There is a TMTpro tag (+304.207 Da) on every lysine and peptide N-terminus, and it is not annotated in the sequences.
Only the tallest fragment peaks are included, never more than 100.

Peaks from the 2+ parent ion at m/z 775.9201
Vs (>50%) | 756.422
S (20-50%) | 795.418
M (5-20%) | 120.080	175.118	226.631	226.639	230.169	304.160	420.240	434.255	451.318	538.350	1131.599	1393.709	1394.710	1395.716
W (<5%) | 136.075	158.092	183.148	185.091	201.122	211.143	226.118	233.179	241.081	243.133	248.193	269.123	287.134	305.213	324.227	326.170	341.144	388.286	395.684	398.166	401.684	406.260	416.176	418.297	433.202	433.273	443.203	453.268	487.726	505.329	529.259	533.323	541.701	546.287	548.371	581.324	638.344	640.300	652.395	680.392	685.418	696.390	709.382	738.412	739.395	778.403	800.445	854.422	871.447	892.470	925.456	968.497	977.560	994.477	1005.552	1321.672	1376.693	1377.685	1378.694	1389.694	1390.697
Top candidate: DLFDPIIEER
Conf.: secure
Other contenders: none
Chemical formula: C64[13C]7H112N14[15N]2O22
Share of listed intensity explained: 61%
Cleavages seen: 9 of 9
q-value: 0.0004
From protein: Creatine kinase B-type (Ckb, Q04447)
Location: 87-96
Protein's organism: Mus musculus
Neutral mass: 1549.826 Da
Residues whose order the peaks leave open: none
Annotation: 120.080 [imm. F], 158.092 [y1-NH3], 175.118 [y1], 183.148 [internal PI-CO], 211.143 [internal PI], 243.133 [internal IE], 287.134 [y2-NH3], 304.160 [y2], 305.213 [intact tag], 324.227 [internal PII], 326.170 [internal DPI], 416.176 [y3-NH3], 420.240 [b1], 433.202 [y3], 453.268 [internal PIIE], 505.329 [a2], 529.259 [y4-NH3], 533.323 [b2], 546.287 [y4], 652.395 [a3], 680.392 [b3], 738.412 [y6-H2O], 739.395 [y6-NH3], 756.422 [y6], 795.418 [b4], 854.422 [y7-NH3], 871.447 [y7], 892.470 [b5], 977.560 [a6], 1005.552 [b6], 1131.599 [y9]

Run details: The sample originates from Mus musculus. Experimental condition: run type: fraction series; material: soleus muscle; fraction: 54. The proteins underwent trypsin digestion. Data were collected with HCD fragmentation on Orbitrap Exploris 480.